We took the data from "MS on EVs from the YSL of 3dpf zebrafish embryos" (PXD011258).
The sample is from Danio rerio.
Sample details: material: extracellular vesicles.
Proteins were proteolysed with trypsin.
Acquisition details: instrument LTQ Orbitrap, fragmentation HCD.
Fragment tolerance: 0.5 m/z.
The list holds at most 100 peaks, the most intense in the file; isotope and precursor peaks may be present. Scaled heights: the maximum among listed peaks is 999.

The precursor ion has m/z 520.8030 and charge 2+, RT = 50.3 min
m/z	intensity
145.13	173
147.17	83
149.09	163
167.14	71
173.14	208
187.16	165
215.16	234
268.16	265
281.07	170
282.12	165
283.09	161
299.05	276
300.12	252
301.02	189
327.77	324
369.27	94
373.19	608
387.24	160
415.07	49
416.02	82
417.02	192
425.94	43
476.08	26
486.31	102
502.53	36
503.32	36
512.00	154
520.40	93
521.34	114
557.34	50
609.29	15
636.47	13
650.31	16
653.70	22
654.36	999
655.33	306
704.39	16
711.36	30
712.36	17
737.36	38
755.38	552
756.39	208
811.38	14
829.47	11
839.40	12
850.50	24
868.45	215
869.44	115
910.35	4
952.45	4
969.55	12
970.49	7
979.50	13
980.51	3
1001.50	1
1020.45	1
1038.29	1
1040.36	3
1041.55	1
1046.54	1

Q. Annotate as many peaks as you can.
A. 147.17 y1; 373.19 y3; 486.31 y4; 557.34 y5; 654.36 y6; 327.77 y6++; 755.38 y7; 868.45 y8; 173.14 b2; 387.24 b4; 737.36 y7-H2O; 850.50 y8-H2O; 425.94 y8-H2O++; 268.16 b3-H2O; 145.13 a2; 369.27 b4-H2O or y7-H2O++; 512.00 precursor-H2O++; 655.33 y6 isotope; 756.39 y7 isotope; 869.44 y8 isotope

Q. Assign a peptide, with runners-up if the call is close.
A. ATITPALPEK
Estimated confidence: 0.99

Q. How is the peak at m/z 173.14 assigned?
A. Peak m/z 173.14 -> b2: the first 2 residues (AT), charge 1+.

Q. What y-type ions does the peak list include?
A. y1, y3, y4, y5, y6, y7 and y8.

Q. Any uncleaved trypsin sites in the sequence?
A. None were missed.